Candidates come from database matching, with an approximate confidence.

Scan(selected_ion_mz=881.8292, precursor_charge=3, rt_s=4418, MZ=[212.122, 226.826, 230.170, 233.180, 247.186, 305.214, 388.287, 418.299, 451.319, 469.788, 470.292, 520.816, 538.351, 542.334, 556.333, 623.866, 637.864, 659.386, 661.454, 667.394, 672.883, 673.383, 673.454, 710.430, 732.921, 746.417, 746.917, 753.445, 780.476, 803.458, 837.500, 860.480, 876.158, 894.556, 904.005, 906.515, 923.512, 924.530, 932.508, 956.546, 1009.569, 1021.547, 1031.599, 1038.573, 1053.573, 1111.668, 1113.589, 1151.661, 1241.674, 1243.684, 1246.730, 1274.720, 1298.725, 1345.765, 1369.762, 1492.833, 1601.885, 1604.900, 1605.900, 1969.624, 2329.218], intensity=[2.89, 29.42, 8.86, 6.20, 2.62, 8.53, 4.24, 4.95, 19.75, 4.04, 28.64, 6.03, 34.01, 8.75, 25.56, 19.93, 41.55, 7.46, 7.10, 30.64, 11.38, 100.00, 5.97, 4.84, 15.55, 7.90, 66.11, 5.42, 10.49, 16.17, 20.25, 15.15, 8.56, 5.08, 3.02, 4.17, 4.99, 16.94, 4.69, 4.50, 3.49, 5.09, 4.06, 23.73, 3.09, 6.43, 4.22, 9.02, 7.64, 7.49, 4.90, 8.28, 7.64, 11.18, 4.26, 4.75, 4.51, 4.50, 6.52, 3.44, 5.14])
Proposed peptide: [TMTpro]-K[TMTpro]SDTAYAFLNSGLESK[TMTpro], 99%
Precursor mass error: -3.0 ppm; Cleavages seen: 13 of 15; Source protein: Uncharacterized protein (Bd0075, Q6MRK3); Order not shown by the fragments: K1-D3
Peak assignments: 305.214 (tag ion) | 451.319 (y1) | 470.292 (b3^2) | 520.816 (b4^2) | 538.351 (y2) | 556.333 (b5^2) | 637.864 (b6^2) | 667.394 (y3) | 673.383 (b7^2) | 746.917 (b8^2) | 780.476 (y4) | 803.458 (b9^2) | 837.500 (y5) | 860.480 (b10^2) | 876.158 (parent-17^3) | 904.005 (b11^2) | 906.515 (y6-18) | 924.530 (y6) | 932.508 (b12^2) | 1021.547 (y7-17) | 1038.573 (y7) | 1053.573 (b14^2) | 1111.668 (b5) | 1151.661 (y8) | 1246.730 (a6) | 1274.720 (b6) | 1298.725 (y9) | 1345.765 (b7) | 1369.762 (y10) | 1492.833 (b8) | 1605.900 (b9)

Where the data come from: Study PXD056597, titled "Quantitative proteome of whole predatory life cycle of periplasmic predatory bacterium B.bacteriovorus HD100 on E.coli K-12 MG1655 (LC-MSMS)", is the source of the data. The origin of the sample is Bdellovibrio bacteriovorus HD100. Protease used: trypsin. Acquired on Orbitrap Fusion Lumos.